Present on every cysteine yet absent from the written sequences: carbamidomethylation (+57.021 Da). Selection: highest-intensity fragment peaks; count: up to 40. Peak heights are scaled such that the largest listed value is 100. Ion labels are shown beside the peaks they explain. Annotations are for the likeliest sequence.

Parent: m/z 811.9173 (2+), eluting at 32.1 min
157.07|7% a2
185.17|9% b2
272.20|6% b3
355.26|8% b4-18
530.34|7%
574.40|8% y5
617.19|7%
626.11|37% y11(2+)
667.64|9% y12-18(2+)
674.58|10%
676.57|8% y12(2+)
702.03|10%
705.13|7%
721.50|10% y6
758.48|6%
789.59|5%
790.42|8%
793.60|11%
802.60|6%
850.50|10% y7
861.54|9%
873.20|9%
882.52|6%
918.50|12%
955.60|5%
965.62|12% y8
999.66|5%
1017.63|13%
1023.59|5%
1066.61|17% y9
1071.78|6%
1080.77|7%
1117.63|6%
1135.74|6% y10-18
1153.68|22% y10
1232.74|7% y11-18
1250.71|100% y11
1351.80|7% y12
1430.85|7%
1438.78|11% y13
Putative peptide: LASTPSTDEFLQVSK (confidence 0.99)
Modified residues: none | Order not shown by the fragments: L1-A2, L11-K15

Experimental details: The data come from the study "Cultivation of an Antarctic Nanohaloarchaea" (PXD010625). Experimental condition: run type: fraction series; organism: Candidatus Nanohaloarchaeum antarcticus with Halorubrum lacusprofundi (enrichment co-culture); material: cells (whole cell protein extract); extract: SDS-PAGE gel slice, in-gel trypsin digest; fraction: gel slice 175-315 kDa. Protein cleavage by trypsin. The instrument used was Orbitrap Fusion Lumos. MS2 resolution: low (0.5 m/z tolerance).